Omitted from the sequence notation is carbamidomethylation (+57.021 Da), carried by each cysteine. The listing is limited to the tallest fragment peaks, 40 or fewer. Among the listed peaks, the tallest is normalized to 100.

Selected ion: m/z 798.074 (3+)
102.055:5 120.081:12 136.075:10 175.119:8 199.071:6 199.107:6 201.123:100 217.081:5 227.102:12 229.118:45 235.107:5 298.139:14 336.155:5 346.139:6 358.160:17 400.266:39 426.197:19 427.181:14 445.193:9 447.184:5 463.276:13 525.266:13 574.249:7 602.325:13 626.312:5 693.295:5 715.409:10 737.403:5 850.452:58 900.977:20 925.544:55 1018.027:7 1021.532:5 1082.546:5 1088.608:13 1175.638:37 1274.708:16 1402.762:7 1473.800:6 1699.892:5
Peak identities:
  175.119 y1 +R
  400.266 y3 +PK
  602.325 y5 +SD
  715.409 y6 +I
  925.544 y8 +PI
  463.276 y8++
  1088.608 y9 +Y
  1175.638 y10 +S
  1274.708 y11 +V
  1402.762 y12 +Q
  1473.800 y13 +A
  737.403 y13++
  1699.892 y15 +PE
  850.452 y15++
  900.977 y16++ +T
  1018.027 y18++ +SF
  1082.546 y19++ +E
  229.118 b2 +DI
  358.160 b3 +E
  445.193 b4 +S
  427.181 b4-H2O
  574.249 b5-H2O
  201.123 a2
  199.071 int. ES-H2O
  199.107 int. TP
  217.081 int. ES
  227.102 int. PE
  235.107 int. SF
  298.139 int. PEA
  336.155 int. SFT
  426.197 int. PEAQ
  525.266 int. PEAQV
  102.055 imm(E)
  120.081 imm(F)
  136.075 imm(Y)
Top candidate: DIESFTPEAQVSYPIISDPKR
Match probability: 99%
PTMs: none
Formula: C107H166N26O36
Explained intensity: 96%
Bond coverage: 15 of 20
Taxon: Marchantia polymorpha
Residues the ladder does not order: D1-I2, P7-E8, P14-I15, S17-D18, P19-K20

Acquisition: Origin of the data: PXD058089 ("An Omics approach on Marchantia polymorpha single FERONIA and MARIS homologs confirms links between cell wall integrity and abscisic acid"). organism=Marchantia polymorpha. Sample conditions: run type: fraction series; material: thallus with rhizoids; pooled conditions: Tak-1, Tak-2, Mpfer-1, Mpmri-1; extract: strong cation exchange fractionation; fraction: SCX fraction 5. Enzyme: trypsin. The instrument in this experiment was Q Exactive Plus; ions were fragmented by HCD.